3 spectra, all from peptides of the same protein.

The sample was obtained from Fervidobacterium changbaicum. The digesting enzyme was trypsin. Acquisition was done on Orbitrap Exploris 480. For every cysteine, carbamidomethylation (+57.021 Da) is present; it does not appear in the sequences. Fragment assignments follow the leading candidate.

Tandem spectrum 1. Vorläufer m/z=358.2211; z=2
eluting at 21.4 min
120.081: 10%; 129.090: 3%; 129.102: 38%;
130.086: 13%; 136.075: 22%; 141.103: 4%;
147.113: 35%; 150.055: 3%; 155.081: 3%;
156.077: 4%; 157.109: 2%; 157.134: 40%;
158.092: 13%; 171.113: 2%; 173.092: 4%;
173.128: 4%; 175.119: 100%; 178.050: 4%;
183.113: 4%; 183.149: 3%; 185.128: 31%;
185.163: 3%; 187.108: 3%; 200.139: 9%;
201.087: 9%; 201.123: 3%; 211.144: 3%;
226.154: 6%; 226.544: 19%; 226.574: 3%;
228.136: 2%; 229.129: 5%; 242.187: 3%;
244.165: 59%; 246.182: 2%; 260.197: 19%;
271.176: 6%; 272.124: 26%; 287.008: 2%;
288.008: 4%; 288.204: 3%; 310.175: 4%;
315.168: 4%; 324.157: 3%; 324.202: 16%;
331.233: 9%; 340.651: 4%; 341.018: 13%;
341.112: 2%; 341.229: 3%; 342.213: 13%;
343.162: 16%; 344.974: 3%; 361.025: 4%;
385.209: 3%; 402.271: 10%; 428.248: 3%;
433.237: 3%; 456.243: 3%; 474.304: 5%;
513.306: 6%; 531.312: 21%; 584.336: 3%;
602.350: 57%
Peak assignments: y1-H2O+ (129.102), y1-NH3+ (130.086), y1+ (147.113), a2+ (157.134), b2+ (185.128), y2-H2O+ (242.187), y2+ (260.197), internal-AEA (272.124), y3+ (331.233), internal-AEAA (343.162), b4+ (385.209), y4+ (402.271), a5+ (428.248), b5+ (456.243), y5-H2O+ (513.306), y5+ (531.312), y6-H2O+ (584.336), y6+ (602.350)
Best hit: IAEAALK
Certainty: 0.99

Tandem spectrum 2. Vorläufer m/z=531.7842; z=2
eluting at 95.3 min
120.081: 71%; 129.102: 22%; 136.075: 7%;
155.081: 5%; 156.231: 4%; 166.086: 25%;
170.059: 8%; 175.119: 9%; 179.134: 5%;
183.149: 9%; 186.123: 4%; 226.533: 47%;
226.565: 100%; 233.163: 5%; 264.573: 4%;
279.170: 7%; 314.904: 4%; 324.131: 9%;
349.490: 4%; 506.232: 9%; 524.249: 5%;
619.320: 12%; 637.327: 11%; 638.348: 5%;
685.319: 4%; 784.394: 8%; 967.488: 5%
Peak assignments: imm F (120.081), y1+ (166.086), y2+ (279.170), b3+ (324.131), b5-H2O+ (506.232), b5+ (524.249), b6-H2O+ (619.320), b6+ (637.327), b7+ (784.394)
Best hit: GHEVTIFLF
Certainty: 0.99

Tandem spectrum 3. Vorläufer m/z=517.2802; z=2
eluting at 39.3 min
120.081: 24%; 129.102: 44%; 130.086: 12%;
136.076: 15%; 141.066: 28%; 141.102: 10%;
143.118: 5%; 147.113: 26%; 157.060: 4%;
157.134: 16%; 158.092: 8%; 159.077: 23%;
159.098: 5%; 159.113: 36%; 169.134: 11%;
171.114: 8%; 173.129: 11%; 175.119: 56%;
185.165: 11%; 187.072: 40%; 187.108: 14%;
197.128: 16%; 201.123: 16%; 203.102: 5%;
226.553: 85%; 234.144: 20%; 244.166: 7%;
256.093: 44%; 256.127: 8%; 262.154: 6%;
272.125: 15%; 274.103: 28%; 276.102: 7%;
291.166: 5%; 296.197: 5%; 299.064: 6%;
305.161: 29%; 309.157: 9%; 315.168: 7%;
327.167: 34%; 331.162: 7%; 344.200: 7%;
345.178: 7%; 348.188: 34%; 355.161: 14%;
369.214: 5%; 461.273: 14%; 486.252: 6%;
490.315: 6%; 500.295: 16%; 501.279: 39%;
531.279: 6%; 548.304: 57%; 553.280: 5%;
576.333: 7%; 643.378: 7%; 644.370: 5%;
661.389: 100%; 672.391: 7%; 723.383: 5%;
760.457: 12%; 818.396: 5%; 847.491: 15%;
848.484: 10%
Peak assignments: y1-H2O+ (129.102), y1-NH3+ (130.086), y1+ (147.113), a2+ (159.077), internal-SV-CO (159.113), internal-LS-CO (173.129), b2+ (187.072), internal-SV (187.108), internal-LS (201.123), y2+ (234.144), b3-H2O+ (256.093), b3+ (274.103), internal-SIN (315.168), y3-NH3+ (331.162), y3+ (348.188), b4-H2O+ (355.161), y4+ (461.273), b5+ (486.252), y5-NH3+ (531.279), y5+ (548.304), y6-H2O+ (643.378), y6+ (661.389), y7+ (760.457), y8+ (847.491)
Best hit: ADSVLSINSK
Certainty: 0.99

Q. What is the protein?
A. Sulfur reduction protein DsrE (CBS1_01890, A0ABX5QQG5).

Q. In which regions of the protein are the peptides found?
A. IAEAALK (23-29), GHEVTIFLF (31-39), ADSVLSINSK (40-49).

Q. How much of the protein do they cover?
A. 22% (26 of 117 residues).